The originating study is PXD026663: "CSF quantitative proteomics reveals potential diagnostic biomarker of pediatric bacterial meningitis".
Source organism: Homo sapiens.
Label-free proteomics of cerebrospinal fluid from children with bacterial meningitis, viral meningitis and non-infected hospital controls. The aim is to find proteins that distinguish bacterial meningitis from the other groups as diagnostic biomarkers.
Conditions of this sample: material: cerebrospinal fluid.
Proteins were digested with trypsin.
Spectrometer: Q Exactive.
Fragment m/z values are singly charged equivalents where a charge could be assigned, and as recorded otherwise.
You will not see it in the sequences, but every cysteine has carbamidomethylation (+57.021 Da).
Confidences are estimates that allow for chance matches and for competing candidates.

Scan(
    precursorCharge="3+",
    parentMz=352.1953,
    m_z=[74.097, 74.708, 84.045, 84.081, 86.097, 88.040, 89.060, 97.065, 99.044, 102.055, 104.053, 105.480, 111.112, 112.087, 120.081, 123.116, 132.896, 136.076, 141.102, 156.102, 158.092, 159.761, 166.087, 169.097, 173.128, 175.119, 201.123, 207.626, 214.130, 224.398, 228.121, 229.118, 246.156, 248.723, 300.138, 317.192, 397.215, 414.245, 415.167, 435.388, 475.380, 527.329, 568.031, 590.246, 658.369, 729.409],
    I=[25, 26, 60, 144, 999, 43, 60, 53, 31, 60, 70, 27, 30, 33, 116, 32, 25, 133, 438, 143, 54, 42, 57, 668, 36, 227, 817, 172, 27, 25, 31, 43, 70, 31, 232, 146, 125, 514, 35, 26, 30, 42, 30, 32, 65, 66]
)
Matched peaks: {"y1": 175.119, "y2": 246.156, "y3": 317.192, "y4": 414.245, "y4++": 207.626, "y5": 527.329, "y6": 658.369, "y7": 729.409, "b2": 229.118, "y1-NH3": 158.092, "a1": 88.040, "a2": 201.123, "int PA-CO": 141.102, "int PA": 169.097, "int PAM": 300.138, "Imm-L/I": 86.097, "Imm-M": 104.053, "Imm-R-NH3": 112.087}
Ranked matches:
1. DIPAMLPAAR, 0.99
Modified residues: none
Formula: C46H79N13O13S
Calculated monoisotopic mass: 1053.5641 Da
Source protein: Protein YIPF3 (YIPF3, Q9GZM5)
Residues: 321-330
Order not shown by the fragments: D1-I2